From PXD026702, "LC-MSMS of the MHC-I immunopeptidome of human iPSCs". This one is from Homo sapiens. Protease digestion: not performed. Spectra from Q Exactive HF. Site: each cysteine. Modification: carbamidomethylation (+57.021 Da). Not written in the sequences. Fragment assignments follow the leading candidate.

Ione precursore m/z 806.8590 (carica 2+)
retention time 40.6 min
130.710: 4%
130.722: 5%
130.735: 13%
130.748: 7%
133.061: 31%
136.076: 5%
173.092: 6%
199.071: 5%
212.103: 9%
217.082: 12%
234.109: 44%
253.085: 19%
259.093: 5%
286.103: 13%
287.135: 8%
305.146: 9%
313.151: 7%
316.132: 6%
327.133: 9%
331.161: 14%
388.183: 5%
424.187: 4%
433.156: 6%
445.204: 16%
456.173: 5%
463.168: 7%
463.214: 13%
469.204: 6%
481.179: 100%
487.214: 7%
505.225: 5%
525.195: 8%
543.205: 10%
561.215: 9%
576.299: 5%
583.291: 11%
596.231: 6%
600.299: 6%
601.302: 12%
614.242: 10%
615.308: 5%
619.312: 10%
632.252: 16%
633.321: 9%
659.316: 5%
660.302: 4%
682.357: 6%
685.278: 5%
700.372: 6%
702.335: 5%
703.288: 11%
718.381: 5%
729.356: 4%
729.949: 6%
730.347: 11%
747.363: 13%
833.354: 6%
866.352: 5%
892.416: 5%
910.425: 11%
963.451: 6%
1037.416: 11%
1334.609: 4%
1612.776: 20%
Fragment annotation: 133.061 [y1], 234.109 [y2], 305.146 [y3], 463.214 [y5], 576.299 [y6], 633.321 [y7], 747.363 [y8], 910.425 [y9], 433.156 [b4], 561.215 [b6], 632.252 [b7], 703.288 [b8], 866.352 [b9], 1037.416 [b11], 217.082 [y2-NH3], 287.135 [y3-H2O], 388.183 [y4-H2O], 445.204 [y5-H2O], 615.308 [y7-H2O], 729.356 [y8-H2O], 892.416 [y9-H2O], 963.451 [y10-H2O], 286.103 [b3-H2O], 543.205 [b6-H2O], 614.242 [b7-H2O], 685.278 [b8-H2O], 173.092 [TA internal], 259.093 [EE internal], 331.161 [GTAT internal], 136.076 [imm Y]
Best hit: SSEEGAAAYNGIGTATN
Confidence in the match: firm
Runners-up: none close
Modifications: none; Elemental formula: C65H101N19O29; Matched intensity: 48%; Backbone bonds with an ion: 11 of 16; Protein: Beta-1-syntrophin (SNTB1, Q13884); Position in protein: 49-65; Precursor neutral mass: 1611.703 Da; Order not fixed by the main ion series: S1-E4, G5-A6, G13-T14